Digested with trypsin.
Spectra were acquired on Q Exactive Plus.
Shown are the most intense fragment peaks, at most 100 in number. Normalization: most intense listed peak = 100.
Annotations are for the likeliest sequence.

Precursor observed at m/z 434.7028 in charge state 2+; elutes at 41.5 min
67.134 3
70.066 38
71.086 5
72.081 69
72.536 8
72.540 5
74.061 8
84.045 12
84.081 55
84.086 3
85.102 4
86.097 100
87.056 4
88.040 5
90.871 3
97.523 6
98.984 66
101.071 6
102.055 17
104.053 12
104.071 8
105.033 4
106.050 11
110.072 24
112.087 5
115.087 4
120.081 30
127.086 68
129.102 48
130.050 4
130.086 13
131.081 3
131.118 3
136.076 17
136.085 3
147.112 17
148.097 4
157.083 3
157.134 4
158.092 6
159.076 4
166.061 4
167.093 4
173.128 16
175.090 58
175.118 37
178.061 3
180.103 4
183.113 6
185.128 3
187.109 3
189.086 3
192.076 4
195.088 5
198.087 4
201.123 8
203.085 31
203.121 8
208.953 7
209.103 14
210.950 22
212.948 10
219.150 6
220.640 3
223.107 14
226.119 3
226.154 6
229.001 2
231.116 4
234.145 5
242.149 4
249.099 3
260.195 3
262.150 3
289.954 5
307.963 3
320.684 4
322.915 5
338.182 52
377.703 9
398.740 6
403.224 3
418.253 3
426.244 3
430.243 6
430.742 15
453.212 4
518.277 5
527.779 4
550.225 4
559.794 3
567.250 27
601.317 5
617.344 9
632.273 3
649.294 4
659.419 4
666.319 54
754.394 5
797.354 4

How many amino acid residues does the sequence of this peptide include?
It has 7 residues.

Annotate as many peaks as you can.
175.12 (y1), 338.18 (y2), 453.21 (y3), 567.25 (y4), 666.32 (y5), 797.35 (y6), 203.09 (b2), 158.09 (y1-NH3), 550.23 (y4-NH3), 649.29 (y5-NH3), 175.09 (a2), 72.08 (immonium V), 87.06 (immonium N), 88.04 (immonium D), 104.05 (immonium M), 112.09 (immonium R-NH3), 136.08 (immonium Y)

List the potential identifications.
AMVNDYR [0.99]

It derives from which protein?
Zinc finger CCCH domain-containing protein 30 (At2g41900, P93755), residues 86 to 92 (not unique: other genes encoding it, 3).